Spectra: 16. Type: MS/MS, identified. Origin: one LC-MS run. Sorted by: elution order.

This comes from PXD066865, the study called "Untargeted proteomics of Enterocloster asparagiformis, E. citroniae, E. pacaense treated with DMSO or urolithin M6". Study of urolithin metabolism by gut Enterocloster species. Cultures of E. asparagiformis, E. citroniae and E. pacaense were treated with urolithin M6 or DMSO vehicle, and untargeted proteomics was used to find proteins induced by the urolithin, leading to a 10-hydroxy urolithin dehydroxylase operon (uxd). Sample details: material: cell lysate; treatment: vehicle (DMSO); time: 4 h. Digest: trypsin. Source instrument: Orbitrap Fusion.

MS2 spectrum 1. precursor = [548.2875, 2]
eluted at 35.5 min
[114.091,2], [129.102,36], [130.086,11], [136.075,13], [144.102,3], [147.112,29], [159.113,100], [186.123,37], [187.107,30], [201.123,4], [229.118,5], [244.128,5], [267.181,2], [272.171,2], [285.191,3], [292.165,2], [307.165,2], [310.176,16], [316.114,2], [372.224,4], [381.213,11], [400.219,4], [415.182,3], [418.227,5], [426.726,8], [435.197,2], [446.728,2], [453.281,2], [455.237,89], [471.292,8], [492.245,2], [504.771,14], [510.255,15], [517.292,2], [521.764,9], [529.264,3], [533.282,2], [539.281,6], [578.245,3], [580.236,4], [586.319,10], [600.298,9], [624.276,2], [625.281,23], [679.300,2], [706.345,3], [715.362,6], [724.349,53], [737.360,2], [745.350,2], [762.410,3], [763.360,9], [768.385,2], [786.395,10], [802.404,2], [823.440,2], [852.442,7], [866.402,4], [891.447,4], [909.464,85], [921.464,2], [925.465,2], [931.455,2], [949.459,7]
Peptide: SVGKVDEAYK
Conf.: secure, 99%
Interpreted peaks: 129.102 = y1-H2O | 130.086 = y1-NH3 | 136.075 = imm(Y) | 147.112 = y1 | 159.113 = a2 | 186.123 = internal GK | 187.107 = b2 | 244.128 = b3 | 285.191 = internal VGK | 292.165 = y2-H2O | 310.176 = y2 | 316.114 = internal DEA | 372.224 = b4 | 381.213 = y3 | 400.219 = internal GKVD | 415.182 = internal VDEA | 426.726 = y7++ | 446.728 = y8-NH3++ | 453.281 = b5-H2O | 455.237 = y8++ | 471.292 = b5 | 492.245 = y4-H2O | 504.771 = y9++ | 510.255 = y4 | 539.281 = parent-H2O++ | 586.319 = b6 | 625.281 = y5 | 706.345 = y6-H2O | 715.362 = b7 | 724.349 = y6 | 768.385 = b8-H2O | 786.395 = b8 | 852.442 = y7 | 891.447 = y8-H2O | 909.464 = y8 | 921.464 = a9 | 931.455 = b9-H2O | 949.459 = b9

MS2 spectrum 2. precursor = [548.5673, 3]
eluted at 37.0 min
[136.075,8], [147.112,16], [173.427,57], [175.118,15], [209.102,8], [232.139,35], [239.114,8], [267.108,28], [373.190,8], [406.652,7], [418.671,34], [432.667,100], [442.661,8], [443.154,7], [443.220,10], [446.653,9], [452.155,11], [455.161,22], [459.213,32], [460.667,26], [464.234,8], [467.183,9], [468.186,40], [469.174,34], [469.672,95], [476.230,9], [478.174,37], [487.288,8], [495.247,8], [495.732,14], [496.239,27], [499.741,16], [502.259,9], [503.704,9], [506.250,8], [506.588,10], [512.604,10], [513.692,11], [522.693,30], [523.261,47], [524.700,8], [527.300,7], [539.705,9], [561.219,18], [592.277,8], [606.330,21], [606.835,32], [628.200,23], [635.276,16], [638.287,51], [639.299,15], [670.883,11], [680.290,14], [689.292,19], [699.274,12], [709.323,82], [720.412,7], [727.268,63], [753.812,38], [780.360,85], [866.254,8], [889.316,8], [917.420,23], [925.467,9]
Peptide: HEEAC[+58.0055]VHAADGYQR
Conf.: probable, 90%
Interpreted peaks: 136.075 = imm(Y) | 175.118 = y1 | 209.102 = internal HA | 239.114 = a2 | 267.108 = b2 | 432.667 = b7++ | 459.213 = y8++ | 467.183 = b4 | 468.186 = b8++ | 499.741 = y9-H2O++ | 503.704 = b9++ | 523.261 = y4 | 561.219 = b10++ | 628.200 = b5 | 638.287 = y5 | 680.290 = y12-H2O++ | 689.292 = y12++ | 699.274 = a6 | 709.323 = y6 | 727.268 = b6 | 753.812 = y13++ | 780.360 = y7 | 917.420 = y8

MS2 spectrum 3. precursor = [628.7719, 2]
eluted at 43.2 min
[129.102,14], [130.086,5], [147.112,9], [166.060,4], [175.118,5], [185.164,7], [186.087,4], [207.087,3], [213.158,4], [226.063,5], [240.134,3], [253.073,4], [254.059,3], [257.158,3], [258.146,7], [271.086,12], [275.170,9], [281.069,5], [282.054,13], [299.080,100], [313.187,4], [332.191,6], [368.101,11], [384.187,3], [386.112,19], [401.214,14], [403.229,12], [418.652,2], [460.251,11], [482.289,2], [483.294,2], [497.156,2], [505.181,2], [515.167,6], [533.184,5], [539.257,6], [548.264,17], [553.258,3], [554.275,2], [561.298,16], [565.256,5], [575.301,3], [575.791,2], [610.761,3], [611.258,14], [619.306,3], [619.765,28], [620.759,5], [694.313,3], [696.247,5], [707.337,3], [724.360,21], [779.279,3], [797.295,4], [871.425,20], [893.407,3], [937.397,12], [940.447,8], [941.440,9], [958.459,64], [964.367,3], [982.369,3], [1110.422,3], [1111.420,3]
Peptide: C[+58.0055]HSFYTGQQK
Conf.: probable, 90%
Interpreted peaks: 129.102 = y1-H2O | 130.086 = y1-NH3 | 147.112 = y1 | 186.087 = internal GQ | 257.158 = y2-H2O | 258.146 = y2-NH3 | 271.086 = a2 | 275.170 = y2 | 281.069 = b2-H2O | 299.080 = b2 | 368.101 = b3-H2O | 386.112 = b3 | 403.229 = y3 | 418.652 = b7-H2O++ | 460.251 = y4 | 515.167 = b4-H2O | 533.184 = b4 | 539.257 = y9-H2O++ | 548.264 = y9++ | 561.298 = y5 | 619.765 = parent-H2O++ | 696.247 = b5 | 707.337 = y6-NH3 | 724.360 = y6 | 779.279 = b6-H2O | 797.295 = b6 | 871.425 = y7 | 940.447 = y8-H2O | 941.440 = y8-NH3 | 958.459 = y8 | 964.367 = b8-H2O | 982.369 = b8 | 1110.422 = b9 | 1111.420 = b9 isotope

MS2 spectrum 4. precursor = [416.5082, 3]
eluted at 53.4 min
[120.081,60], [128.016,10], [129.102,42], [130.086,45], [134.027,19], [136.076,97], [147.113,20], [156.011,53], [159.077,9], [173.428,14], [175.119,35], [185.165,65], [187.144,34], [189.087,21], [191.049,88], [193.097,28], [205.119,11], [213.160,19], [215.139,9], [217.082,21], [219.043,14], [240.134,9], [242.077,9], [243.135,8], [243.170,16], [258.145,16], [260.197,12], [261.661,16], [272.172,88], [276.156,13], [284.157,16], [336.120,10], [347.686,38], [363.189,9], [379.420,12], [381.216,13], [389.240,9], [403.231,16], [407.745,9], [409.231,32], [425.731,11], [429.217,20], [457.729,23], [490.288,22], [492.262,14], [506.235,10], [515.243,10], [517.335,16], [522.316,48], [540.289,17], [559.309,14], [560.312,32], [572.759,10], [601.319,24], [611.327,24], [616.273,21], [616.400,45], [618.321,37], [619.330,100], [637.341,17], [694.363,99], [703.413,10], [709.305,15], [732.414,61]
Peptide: GC[+58.0055]DGYGDLHPR
Conf.: probable, 90%
Interpreted peaks: 136.076 = imm(Y) | 175.119 = y1 | 191.049 = a2 | 205.119 = y3++ | 219.043 = b2 | 261.661 = y4++ | 272.172 = y2 | 336.120 = internal DGY | 347.686 = y6++ | 409.231 = y3 | 429.217 = y7++ | 457.729 = y8++ | 506.235 = y9-H2O++ | 515.243 = y9++ | 522.316 = y4 | 619.330 = y5-H2O | 637.341 = y5 | 694.363 = y6

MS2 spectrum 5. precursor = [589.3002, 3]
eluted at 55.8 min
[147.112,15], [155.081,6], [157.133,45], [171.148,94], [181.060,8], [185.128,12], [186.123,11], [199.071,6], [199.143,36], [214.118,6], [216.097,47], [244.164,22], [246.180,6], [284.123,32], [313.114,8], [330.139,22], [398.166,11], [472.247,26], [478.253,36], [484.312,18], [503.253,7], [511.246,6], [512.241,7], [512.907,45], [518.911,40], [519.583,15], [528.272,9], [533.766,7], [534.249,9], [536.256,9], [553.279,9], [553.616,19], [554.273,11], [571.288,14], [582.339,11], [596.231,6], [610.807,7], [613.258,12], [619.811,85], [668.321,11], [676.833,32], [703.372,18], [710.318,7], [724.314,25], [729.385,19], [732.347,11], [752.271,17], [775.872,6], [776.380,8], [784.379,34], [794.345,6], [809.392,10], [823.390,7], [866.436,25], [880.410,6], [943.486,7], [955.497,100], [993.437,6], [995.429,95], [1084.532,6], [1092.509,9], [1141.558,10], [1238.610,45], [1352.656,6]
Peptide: VVSQNPGEPEFHQAVK
Conf.: secure, 99%
Interpreted peaks: 147.112 = y1 | 155.081 = internal PG | 171.148 = a2 | 199.143 = b2 | 216.097 = internal SQ | 246.180 = y2 | 284.123 = internal PGE | 330.139 = internal SQN | 398.166 = internal NPGE | 478.253 = y8++ | 511.246 = b5-NH3 | 528.272 = b5 | 533.766 = y9-H2O++ | 571.288 = y10++ | 582.339 = y5 | 610.807 = y11-H2O++ | 619.811 = y11++ | 668.321 = y12-NH3++ | 676.833 = y12++ | 732.347 = y13-NH3++ | 775.872 = y14-NH3++ | 776.380 = y14-NH3++ isotope | 784.379 = y14++ | 955.497 = y8 | 1084.532 = y9 | 1141.558 = y10 | 1238.610 = y11 | 1352.656 = y12

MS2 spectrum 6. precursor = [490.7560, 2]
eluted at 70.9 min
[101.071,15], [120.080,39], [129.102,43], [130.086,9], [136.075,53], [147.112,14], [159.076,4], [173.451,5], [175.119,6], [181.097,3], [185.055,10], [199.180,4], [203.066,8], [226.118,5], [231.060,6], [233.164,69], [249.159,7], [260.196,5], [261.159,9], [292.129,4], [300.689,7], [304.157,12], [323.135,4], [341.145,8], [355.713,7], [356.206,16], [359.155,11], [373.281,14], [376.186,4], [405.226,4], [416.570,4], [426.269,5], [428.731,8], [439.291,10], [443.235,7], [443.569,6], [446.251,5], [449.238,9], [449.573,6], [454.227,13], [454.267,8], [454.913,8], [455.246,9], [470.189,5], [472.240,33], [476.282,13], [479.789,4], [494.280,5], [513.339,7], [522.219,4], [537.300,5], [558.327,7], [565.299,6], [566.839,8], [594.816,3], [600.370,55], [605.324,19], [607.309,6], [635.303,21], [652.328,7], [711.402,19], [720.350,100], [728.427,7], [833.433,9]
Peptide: FIDESLTR
Conf.: secure, 99%
Interpreted peaks: 120.080 = imm(F) | 175.119 = y1 | 233.164 = a2 | 261.159 = b2 | 376.186 = b3 | 476.282 = y4 | 605.324 = y5 | 720.350 = y6 | 833.433 = y7

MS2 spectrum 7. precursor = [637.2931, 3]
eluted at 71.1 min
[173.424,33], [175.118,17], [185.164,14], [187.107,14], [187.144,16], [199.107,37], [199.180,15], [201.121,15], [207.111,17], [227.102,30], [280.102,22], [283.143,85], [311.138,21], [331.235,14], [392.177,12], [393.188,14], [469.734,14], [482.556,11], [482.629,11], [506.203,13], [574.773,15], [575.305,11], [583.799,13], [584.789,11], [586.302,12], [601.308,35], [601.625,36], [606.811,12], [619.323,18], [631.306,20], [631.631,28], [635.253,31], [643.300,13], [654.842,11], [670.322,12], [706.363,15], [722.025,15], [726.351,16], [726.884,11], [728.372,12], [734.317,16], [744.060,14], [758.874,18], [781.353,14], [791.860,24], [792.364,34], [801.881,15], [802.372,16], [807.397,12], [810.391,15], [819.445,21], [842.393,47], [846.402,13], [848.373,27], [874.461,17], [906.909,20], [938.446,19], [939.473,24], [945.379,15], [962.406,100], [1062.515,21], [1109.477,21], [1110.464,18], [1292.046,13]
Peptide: PETNETYHPM[Oxidation]TFDAIK
Conf.: probable, 90%
Interpreted peaks: 199.107 = a2 | 227.102 = b2 | 331.235 = y3 | 469.734 = y8++ | 670.322 = y11++ | 791.860 = y13++ | 792.364 = y13++ isotope | 810.391 = y14-CH4SO++ | 842.393 = y14++ | 874.461 = y8-CH4SO | 906.909 = y15++

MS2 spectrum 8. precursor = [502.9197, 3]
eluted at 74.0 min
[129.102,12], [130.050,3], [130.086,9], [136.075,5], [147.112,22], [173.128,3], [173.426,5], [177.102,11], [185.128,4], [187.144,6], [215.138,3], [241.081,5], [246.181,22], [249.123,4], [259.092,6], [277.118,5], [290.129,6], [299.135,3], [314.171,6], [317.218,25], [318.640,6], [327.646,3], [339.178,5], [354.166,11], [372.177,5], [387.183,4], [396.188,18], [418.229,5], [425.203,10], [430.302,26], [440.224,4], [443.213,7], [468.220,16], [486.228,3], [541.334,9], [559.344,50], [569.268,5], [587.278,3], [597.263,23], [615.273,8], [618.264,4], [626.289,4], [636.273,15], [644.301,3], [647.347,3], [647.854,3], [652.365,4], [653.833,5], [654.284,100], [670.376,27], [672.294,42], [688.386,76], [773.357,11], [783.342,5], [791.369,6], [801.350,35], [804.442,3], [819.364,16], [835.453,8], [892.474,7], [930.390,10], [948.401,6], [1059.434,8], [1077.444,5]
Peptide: EAREEGFEELAVK
Conf.: secure, 99%
Interpreted peaks: 129.102 = y1-H2O | 130.086 = y1-NH3 | 147.112 = y1 | 185.128 = internal LA | 241.081 = internal EE-H2O | 246.181 = y2 | 249.123 = internal FE-CO | 259.092 = internal EE | 277.118 = internal FE | 299.135 = b5-H2O++ | 314.171 = internal ELA | 317.218 = y3 | 327.646 = b6-H2O++ | 339.178 = b3-H2O | 354.166 = internal EEL-H2O | 372.177 = internal EEL | 418.229 = y7++ | 430.302 = y4 | 443.213 = internal EELA | 468.220 = b4-H2O | 486.228 = b4 | 541.334 = y5-H2O | 559.344 = y5 | 587.278 = a5 | 597.263 = b5-H2O | 615.273 = b5 | 644.301 = a6 | 653.833 = y11++ | 654.284 = b6-H2O | 670.376 = y6-H2O | 672.294 = b6 | 688.386 = y6 | 791.369 = a7 | 801.350 = b7-H2O | 819.364 = b7 | 835.453 = y7 | 892.474 = y8 | 930.390 = b8-H2O | 948.401 = b8 | 1059.434 = b9-H2O | 1077.444 = b9

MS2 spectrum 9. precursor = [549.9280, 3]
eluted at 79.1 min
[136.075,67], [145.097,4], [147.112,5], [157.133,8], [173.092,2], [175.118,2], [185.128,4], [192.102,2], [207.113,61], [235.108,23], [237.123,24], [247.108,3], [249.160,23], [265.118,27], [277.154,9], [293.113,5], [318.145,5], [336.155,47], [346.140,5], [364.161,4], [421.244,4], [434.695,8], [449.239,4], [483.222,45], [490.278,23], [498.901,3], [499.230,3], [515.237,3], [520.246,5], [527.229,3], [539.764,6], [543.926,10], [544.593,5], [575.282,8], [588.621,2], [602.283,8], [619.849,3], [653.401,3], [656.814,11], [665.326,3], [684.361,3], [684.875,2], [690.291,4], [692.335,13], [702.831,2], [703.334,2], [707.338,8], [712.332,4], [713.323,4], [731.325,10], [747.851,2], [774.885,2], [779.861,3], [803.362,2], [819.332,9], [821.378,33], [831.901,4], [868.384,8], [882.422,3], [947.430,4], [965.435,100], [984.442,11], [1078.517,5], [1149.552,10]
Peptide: AYTYAIPHEYYEK
Conf.: secure, 99%
Interpreted peaks: 136.075 = imm(Y) | 147.112 = y1 | 157.133 = internal AI-CO | 185.128 = internal AI | 207.113 = a2 | 235.108 = b2 | 237.123 = internal YT-CO | 247.108 = internal YT-H2O | 265.118 = internal YT | 293.113 = internal EY | 318.145 = b3-H2O | 336.155 = b3 | 364.161 = internal PHE | 434.695 = y6++ | 449.239 = internal TYAI | 483.222 = y7++ | 527.229 = internal PHEY | 539.764 = y8++ | 543.926 = parent-H2O+++ | 575.282 = y9++ | 602.283 = y4 | 656.814 = y10++ | 665.326 = b6-H2O | 690.291 = internal PHEYY | 707.338 = y11++ | 731.325 = y5 | 779.861 = y12-H2O++ | 819.332 = internal PHEYYE | 868.384 = y6 | 947.430 = y7-H2O | 965.435 = y7 | 1078.517 = y8 | 1149.552 = y9
Likely interfering peptide: IYESDPFAR (2+, m/z 549.27): 175.118 = y1 | 277.154 = b2 | 490.278 = y4 | 692.335 = y6 | 821.378 = y7 | 984.442 = y8

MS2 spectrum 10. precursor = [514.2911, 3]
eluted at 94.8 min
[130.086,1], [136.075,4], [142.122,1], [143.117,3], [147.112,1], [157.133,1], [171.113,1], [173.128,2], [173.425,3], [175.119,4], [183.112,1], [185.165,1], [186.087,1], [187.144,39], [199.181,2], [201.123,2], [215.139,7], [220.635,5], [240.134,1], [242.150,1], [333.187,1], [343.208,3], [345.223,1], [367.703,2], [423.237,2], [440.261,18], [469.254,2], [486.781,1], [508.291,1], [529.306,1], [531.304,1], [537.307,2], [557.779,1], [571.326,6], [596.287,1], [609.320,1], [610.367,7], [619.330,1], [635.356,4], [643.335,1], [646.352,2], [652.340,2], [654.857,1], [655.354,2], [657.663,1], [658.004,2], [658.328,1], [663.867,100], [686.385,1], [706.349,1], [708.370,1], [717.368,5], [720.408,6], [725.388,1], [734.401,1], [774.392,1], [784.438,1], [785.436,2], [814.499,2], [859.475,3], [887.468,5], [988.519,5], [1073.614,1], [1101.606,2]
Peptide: TLGQFRLDGIPPAR
Conf.: secure, 99%
Interpreted peaks: 143.117 = internal LG-CO | 171.113 = internal LG | 175.119 = y1 | 186.087 = internal GQ | 187.144 = a2 | 215.139 = b2 | 220.635 = y4++ | 343.208 = y3 | 423.237 = y4-NH3 | 440.261 = y4 | 508.291 = parent-H2O+++ | 571.326 = y10++ | 610.367 = y6 | 635.356 = y11++ | 654.857 = y12-H2O++ | 655.354 = y12-NH3++ | 663.867 = y12++ | 708.370 = y7-NH3 | 720.408 = y13++ | 725.388 = y7 | 988.519 = b9 | 1073.614 = a10 | 1101.606 = b10

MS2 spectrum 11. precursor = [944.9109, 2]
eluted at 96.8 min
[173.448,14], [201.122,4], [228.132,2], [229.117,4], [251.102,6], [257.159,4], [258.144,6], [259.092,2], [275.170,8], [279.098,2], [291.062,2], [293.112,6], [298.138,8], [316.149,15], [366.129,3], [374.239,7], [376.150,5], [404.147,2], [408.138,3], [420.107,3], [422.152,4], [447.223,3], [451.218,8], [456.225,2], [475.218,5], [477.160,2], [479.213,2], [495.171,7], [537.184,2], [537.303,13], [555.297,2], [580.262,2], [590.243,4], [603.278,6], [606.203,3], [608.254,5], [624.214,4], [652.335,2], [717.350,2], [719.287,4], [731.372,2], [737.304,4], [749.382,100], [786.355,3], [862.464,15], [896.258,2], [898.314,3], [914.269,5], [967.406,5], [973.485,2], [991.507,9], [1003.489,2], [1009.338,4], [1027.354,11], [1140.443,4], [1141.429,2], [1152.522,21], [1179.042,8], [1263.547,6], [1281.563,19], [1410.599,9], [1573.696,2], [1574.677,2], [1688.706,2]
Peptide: LSDYEEC[+58.0055]EIPDYVQK
Conf.: probable, 90%
Interpreted peaks: 201.122 = b2 | 228.132 = internal VQ | 251.102 = internal DY-CO | 257.159 = y2-H2O | 258.144 = y2-NH3 | 259.092 = internal EE | 275.170 = y2 | 279.098 = internal DY | 291.062 = internal EC[+58.0055] | 293.112 = internal YE | 298.138 = b3-H2O | 316.149 = b3 | 366.129 = internal SDY | 374.239 = y3 | 376.150 = internal PDY | 404.147 = internal C[+58.0055]EI | 408.138 = internal DYE | 420.107 = internal EEC[+58.0055] | 422.152 = internal YEE | 451.218 = a4 | 475.218 = internal PDYV | 479.213 = b4 | 495.171 = internal SDYE | 537.184 = internal DYEE | 537.303 = y4 | 580.262 = a5 | 590.243 = b5-H2O | 603.278 = internal PDYVQ | 608.254 = b5 | 652.335 = y5 | 719.287 = b6-H2O | 731.372 = y6-H2O | 737.304 = b6 | 749.382 = y6 | 862.464 = y7 | 898.314 = b7 | 991.507 = y8 | 1009.338 = b8-H2O | 1027.354 = b8 | 1140.443 = b9 | 1152.522 = y9 | 1263.547 = y10-H2O | 1281.563 = y10 | 1410.599 = y11 | 1688.706 = y13

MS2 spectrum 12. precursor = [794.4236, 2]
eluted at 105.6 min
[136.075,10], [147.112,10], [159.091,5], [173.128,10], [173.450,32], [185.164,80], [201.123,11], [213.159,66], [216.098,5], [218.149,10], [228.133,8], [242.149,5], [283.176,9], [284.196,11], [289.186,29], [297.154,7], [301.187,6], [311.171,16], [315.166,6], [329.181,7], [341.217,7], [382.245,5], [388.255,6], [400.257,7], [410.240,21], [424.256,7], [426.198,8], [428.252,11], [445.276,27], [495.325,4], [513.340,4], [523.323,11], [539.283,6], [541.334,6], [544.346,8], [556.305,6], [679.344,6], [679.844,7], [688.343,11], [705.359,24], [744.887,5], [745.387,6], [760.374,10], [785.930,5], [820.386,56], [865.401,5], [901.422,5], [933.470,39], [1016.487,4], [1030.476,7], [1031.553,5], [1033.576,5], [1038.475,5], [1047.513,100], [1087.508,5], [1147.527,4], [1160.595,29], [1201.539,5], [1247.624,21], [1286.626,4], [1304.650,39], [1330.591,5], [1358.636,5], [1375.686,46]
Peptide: VLAGSINLDC[+58.0055]VGVAAK
Conf.: probable, 90%
Interpreted peaks: 147.112 = y1 | 185.164 = a2 | 201.123 = y2-NH3 | 213.159 = b2 | 216.098 = internal AGS | 218.149 = y2 | 228.133 = internal IN | 242.149 = internal LAG | 284.196 = b3 | 289.186 = y3 | 297.154 = internal SIN-H2O | 315.166 = internal SIN | 329.181 = internal LAGS | 341.217 = b4 | 388.255 = y4 | 400.257 = a5 | 410.240 = b5-H2O | 428.252 = b5 | 445.276 = y5 | 513.340 = a6 | 523.323 = b6-H2O | 541.334 = b6 | 544.346 = y6 | 679.344 = y14-H2O++ | 679.844 = y14-H2O++ isotope | 688.343 = y14++ | 705.359 = y7 | 744.887 = y15++ | 745.387 = y15++ isotope | 820.386 = y8 | 933.470 = y9 | 1030.476 = y10-NH3 | 1047.513 = y10 | 1160.595 = y11 | 1247.624 = y12 | 1304.650 = y13 | 1375.686 = y14

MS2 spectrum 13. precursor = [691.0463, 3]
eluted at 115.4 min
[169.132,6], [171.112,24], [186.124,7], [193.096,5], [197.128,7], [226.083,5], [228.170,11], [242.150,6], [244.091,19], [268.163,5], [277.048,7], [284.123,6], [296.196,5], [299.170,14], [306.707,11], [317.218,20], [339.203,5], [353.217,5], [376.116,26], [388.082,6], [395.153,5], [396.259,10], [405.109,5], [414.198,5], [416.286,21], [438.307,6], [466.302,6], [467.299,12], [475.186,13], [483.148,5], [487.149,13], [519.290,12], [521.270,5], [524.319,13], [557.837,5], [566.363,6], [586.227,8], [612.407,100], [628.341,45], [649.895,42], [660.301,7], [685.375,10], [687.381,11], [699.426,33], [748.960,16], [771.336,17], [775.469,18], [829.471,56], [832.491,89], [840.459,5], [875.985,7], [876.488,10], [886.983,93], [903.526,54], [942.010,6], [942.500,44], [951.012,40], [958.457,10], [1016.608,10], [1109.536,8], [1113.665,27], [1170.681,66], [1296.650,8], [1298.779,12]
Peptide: GLQDC[+58.0055]VVKGPLAGYPVVGLK
Conf.: probable, 90%
Interpreted peaks: 169.132 = internal PV-CO | 171.112 = b2 | 186.124 = internal KG | 197.128 = internal PV | 228.170 = internal VK | 242.150 = internal LQ | 244.091 = internal QD | 268.163 = internal GPL | 277.048 = internal DC[+58.0055] | 296.196 = internal PVV | 299.170 = b3 | 306.707 = y6++ | 317.218 = y3 | 339.203 = internal GPLA | 353.217 = internal PVVG | 376.116 = internal DC[+58.0055]V | 396.259 = internal KGPL | 405.109 = internal QDC[+58.0055] | 414.198 = b4 | 416.286 = y4 | 466.302 = internal PVVGL | 475.186 = internal DC[+58.0055]VV | 612.407 = y6 | 649.895 = y13++ | 685.375 = parent-NH3+++ | 699.426 = y14++ | 748.960 = y15++ | 775.469 = y7 | 829.471 = y16++ | 832.491 = y8 | 886.983 = y17++ | 903.526 = y9 | 942.010 = y18-H2O++ | 942.500 = y18-NH3++ | 951.012 = y18++ | 958.457 = b9 | 1016.608 = y10 | 1113.665 = y11 | 1170.681 = y12 | 1296.650 = b13 | 1298.779 = y13

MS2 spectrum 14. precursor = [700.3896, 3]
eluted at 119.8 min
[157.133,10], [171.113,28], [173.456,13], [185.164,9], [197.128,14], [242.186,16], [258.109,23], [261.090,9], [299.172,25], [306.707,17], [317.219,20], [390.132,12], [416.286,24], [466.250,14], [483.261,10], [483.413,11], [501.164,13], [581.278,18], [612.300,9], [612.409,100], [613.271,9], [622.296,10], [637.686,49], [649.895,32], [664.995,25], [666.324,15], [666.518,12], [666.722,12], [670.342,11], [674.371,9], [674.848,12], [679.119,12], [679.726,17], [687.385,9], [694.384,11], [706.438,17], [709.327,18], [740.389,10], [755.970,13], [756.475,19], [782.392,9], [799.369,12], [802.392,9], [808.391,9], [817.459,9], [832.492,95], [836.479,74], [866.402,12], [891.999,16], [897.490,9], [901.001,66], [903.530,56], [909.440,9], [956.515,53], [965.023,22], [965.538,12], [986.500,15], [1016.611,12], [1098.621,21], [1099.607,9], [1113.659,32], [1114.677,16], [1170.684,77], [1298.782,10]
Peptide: GLQEC[+58.0055]VLKGPLAGYPVVGLK
Conf.: probable, 90%
Interpreted peaks: 171.113 = b2 | 197.128 = internal PV | 242.186 = y2-H2O | 258.109 = internal QE | 261.090 = internal C[+58.0055]V | 299.172 = b3 | 306.707 = y6++ | 317.219 = y3 | 390.132 = internal EC[+58.0055]V | 416.286 = y4 | 612.409 = y6 | 649.895 = y13++ | 694.384 = parent-H2O+++ | 706.438 = y14++ | 755.970 = y15++ | 756.475 = y15++ isotope | 832.492 = y8 | 836.479 = y16++ | 891.999 = y17-H2O++ | 901.001 = y17++ | 903.530 = y9 | 956.515 = y18-NH3++ | 965.023 = y18++ | 986.500 = b9 | 1016.611 = y10 | 1113.659 = y11 | 1170.684 = y12 | 1298.782 = y13

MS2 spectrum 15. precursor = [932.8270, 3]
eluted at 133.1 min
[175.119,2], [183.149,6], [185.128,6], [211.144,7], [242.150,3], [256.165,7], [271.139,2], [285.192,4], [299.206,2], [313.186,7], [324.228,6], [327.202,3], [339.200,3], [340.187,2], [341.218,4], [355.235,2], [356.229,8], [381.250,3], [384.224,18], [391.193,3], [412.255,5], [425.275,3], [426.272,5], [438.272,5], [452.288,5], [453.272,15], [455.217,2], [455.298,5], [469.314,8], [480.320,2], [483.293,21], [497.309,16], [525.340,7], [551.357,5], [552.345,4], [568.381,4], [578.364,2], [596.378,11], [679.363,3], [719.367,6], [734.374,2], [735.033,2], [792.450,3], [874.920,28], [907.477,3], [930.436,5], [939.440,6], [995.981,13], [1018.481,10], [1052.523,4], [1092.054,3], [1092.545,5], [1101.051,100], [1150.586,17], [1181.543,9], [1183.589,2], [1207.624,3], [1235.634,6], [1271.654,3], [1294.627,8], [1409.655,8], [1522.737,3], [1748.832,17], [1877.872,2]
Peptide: IAAAGLVPILEPEIDIYSPDKAESER
Conf.: secure, 99%
Interpreted peaks: 175.119 = y1 | 183.149 = internal PI-CO | 185.128 = b2 | 211.144 = internal PI | 242.150 = internal AGL | 256.165 = b3 | 271.139 = internal AAAG | 299.206 = a4 | 313.186 = internal AAGL | 324.228 = internal PIL | 327.202 = b4 | 340.187 = internal LEP | 341.218 = internal AGLV | 356.229 = a5 | 384.224 = b5 | 391.193 = y3 | 453.272 = internal PILE | 455.217 = internal PEID | 469.314 = a6 | 497.309 = b6 | 568.381 = a7 | 578.364 = b7-H2O | 596.378 = b7 | 679.363 = internal PILEPE | 719.367 = y6 | 874.920 = y15++ | 930.436 = y16-H2O++ | 939.440 = y16++ | 995.981 = y17++ | 1018.481 = y9 | 1052.523 = y18++ | 1092.054 = y19-H2O++ | 1092.545 = y19-NH3++ | 1101.051 = y19++ | 1150.586 = y20++ | 1181.543 = y10 | 1235.634 = y22++ | 1294.627 = y11 | 1409.655 = y12 | 1522.737 = y13 | 1748.832 = y15 | 1877.872 = y16

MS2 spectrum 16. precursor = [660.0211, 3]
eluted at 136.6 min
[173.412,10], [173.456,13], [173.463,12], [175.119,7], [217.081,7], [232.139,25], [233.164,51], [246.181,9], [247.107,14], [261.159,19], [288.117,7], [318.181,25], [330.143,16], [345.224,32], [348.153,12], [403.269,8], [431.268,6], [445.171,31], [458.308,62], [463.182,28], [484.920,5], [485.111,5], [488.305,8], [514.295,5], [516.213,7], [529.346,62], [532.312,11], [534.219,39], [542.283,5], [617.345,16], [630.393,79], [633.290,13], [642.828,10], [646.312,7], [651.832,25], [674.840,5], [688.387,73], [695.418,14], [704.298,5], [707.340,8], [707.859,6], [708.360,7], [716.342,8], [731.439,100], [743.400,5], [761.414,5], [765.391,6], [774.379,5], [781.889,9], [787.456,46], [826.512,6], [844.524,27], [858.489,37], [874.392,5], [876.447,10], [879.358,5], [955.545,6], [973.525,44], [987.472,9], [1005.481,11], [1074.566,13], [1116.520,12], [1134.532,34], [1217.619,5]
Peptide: FIGLTGATDEELTTALIGR
Conf.: secure, 99%
Interpreted peaks: 175.119 = y1 | 217.081 = internal TD | 232.139 = y2 | 233.164 = a2 | 261.159 = b2 | 288.117 = internal ATD | 318.181 = b3 | 345.224 = y3 | 403.269 = a4 | 431.268 = b4 | 458.308 = y4 | 514.295 = b5-H2O | 529.346 = y5 | 532.312 = b5 | 630.393 = y6 | 731.439 = y7 | 743.400 = b8-H2O | 761.414 = b8 | 765.391 = y15-H2O++ | 826.512 = y8-H2O | 844.524 = y8 | 876.447 = b9 | 955.545 = y9-H2O | 987.472 = b10-H2O | 1005.481 = b10 | 1116.520 = b11-H2O | 1134.532 = b11